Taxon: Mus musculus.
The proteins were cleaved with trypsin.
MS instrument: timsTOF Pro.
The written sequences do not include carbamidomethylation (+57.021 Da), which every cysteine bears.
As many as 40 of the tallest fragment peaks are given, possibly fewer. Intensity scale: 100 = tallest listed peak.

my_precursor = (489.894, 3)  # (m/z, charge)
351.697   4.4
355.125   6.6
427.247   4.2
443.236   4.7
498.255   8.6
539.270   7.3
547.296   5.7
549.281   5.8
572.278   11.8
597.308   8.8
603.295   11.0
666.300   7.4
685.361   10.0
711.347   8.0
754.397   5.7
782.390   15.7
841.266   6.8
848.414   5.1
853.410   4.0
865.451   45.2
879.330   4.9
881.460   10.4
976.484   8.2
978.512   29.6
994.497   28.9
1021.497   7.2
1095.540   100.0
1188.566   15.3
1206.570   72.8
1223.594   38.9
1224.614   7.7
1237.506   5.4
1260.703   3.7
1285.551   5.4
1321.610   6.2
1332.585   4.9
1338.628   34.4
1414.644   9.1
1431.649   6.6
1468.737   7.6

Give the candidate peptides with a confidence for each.
EDQTEYLEERR, 99%

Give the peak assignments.
y5++ at 351.70; b3-H2O+ at 355.13; y3-NH3+ at 443.24; y8-H2O++ at 539.27; y4-NH3+ at 572.28; y9-H2O++ at 603.30; y5-NH3+ at 685.36; y6-NH3+ at 848.41; y6+ at 865.45; y7-H2O+ at 976.48; y7+ at 994.50; y8+ at 1095.54; y9-NH3+ at 1206.57; y9+ at 1223.59; y10-NH3+ at 1321.61; y10+ at 1338.63

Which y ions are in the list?
y5, y6, y7, y8, y9 and y10.